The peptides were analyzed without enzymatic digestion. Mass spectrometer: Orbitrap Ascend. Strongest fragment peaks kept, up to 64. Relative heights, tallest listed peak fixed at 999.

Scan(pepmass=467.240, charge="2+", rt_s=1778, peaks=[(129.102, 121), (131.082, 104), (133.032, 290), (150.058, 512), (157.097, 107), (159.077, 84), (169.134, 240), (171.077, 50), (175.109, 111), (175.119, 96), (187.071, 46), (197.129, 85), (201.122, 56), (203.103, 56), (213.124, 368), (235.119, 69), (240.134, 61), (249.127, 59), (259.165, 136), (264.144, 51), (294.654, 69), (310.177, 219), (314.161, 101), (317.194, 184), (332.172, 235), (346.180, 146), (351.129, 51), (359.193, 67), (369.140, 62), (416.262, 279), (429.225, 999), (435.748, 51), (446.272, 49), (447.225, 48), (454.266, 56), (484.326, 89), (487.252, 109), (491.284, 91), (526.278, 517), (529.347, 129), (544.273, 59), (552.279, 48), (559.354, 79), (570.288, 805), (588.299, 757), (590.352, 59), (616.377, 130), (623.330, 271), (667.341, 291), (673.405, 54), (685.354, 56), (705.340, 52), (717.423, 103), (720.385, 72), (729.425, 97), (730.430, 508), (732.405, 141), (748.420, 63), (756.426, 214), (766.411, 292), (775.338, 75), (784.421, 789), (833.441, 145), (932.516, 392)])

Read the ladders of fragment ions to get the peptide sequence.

Precursor (2+) at m/z 467.240: neutral mass 932.465 Da.

y series read C-terminus first; origin at water plus a proton (19.018):
y1 150.058: +131.040 = M
y2 249.127: +99.069 = V
y3 346.180: +97.053 = P
y4 447.225: +101.045 = T
Gap between the last y ion and the whole peptide (MH+): 486.25 = a stretch of undetermined residues

b-ion series, N-terminus onward, starting at 1.007 (a proton):
b 359.193: +358.186 = a stretch of undetermined residues
b 487.252: +128.059 = Q
b 588.299: +101.047 = T
b 685.354: +97.055 = P
b 784.421: +99.067 = V
Remainder from the last b ion to MH+ minus water: 131.04 = M

Partial sequence: <358.186>QTPVM.

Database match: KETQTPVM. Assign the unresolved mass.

KET weighs 358.185, for the gap of 358.186.
Its calculated mass is 932.464 Da, and the precursor gives 932.465.

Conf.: high, 99%
Fragment matches: y1 = 150.058, internal PV-CO = 169.134, internal PV = 197.129, b2-H2O = 240.134, y2 = 249.127, b5++ = 294.654, y3 = 346.180, b3 = 359.193, y4 = 447.225, b4 = 487.252, b5-H2O = 570.288, b5 = 588.299, b6-H2O = 667.341, b6 = 685.354, a7 = 756.426, b7-H2O = 766.411, b7 = 784.421